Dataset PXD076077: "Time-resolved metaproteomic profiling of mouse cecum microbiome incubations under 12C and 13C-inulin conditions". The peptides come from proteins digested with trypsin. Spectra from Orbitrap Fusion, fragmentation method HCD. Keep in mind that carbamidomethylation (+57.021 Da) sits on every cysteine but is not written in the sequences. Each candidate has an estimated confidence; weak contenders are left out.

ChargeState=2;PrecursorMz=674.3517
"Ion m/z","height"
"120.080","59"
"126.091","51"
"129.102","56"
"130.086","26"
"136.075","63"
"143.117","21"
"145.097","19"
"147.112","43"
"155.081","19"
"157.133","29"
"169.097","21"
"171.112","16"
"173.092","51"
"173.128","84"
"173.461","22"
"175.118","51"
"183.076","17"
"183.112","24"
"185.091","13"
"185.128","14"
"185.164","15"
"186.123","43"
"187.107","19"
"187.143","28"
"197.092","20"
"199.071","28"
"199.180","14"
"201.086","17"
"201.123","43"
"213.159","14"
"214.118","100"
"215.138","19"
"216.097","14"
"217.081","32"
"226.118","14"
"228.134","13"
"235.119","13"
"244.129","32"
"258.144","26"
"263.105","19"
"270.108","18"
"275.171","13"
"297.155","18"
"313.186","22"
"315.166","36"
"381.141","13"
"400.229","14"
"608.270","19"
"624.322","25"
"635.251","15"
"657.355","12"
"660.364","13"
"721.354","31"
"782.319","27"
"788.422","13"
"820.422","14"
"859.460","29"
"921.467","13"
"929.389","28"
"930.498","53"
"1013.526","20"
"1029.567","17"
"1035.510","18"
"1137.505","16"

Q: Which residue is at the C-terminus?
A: K (lysine).

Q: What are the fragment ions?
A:
147.112  y1
275.171  y2
608.270  y5
721.354  y6
820.422  y7
921.467  y8
1035.510  y9
214.118  b2
313.186  b3
129.102  y1-H2O
130.086  y1-NH3
258.144  y2-NH3
657.355  y6-CH4SO
197.092  b2-NH3
186.123  a2
297.155  internal VNT-H2O
315.166  internal VNT

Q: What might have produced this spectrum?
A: VNVNTVLAM(ox)DQK (secure)

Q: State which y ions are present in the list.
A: y1, y2, y5, y6, y7, y8 and y9.

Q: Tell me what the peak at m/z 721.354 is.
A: For m/z 721.354, the assignment is y6: the last 6 residues (LAMDQK), charge 1+.